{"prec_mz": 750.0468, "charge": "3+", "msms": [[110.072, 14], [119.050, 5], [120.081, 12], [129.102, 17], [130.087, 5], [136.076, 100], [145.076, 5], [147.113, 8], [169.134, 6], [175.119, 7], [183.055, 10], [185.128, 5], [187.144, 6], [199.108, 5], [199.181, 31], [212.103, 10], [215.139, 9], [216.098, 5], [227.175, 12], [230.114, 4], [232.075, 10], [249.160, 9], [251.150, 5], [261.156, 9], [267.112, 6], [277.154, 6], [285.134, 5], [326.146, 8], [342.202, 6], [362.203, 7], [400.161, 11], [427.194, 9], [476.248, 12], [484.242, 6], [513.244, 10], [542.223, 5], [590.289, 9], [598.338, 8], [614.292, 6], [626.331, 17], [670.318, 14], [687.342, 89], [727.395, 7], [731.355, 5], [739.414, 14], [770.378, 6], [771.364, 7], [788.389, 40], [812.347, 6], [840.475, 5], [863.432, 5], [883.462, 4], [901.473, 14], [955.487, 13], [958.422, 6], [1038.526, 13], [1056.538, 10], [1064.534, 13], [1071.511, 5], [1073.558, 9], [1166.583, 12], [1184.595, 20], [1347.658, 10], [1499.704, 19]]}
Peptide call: LLDFHLTDTQYLTPNNTNK [99%]
Formula: C100H154N26O33
Theoretical neutral mass: 2247.1172 Da
Cleavages seen: 15 of 18
Ions assigned: 110.072: imm. H; 120.081: imm. F; 129.102: y1-H2O; 130.087: y1-NH3; 136.076: imm. Y; 147.113: y1; 187.144: LT-CO internal; 199.108: TP internal; 199.181: a2; 212.103: PN internal; 215.139: LT internal; 216.098: NT internal; 227.175: b2; 230.114: y4-NH3^2; 249.160: YL-CO internal; 251.150: HL internal; 261.156: y2; 277.154: YL internal; 285.134: FH internal; 326.146: PNN internal; 342.202: b3; 362.203: y3; 400.161: DFH internal; 427.194: TPNN internal; 476.248: y4; 513.244: LDFH internal; 590.289: y5; 598.338: a5; 626.331: b5; 670.318: y6-NH3; 687.342: y6; 739.414: b6; 770.378: y7-H2O; 771.364: y7-NH3; 788.389: y7; 883.462: y8-H2O; 901.473: y8; 955.487: b8; 1038.526: b9-H2O; 1056.538: b9; 1064.534: y9; 1166.583: b10-H2O; 1184.595: b10; 1347.658: b11

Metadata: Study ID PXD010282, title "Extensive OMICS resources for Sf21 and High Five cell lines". The study covers Spodoptera frugiperda and Trichoplusia ni. Recorded for this sample: strain: Sf21; material: cells; extract: tryptic peptides, high pH reversed-phase prefractionated; method: MaxQuant Andromeda peak list, HCD FTMS. Digestion was done with trypsin. Processing: isotope clusters collapsed and converted to charge 1; other peaks left as measured.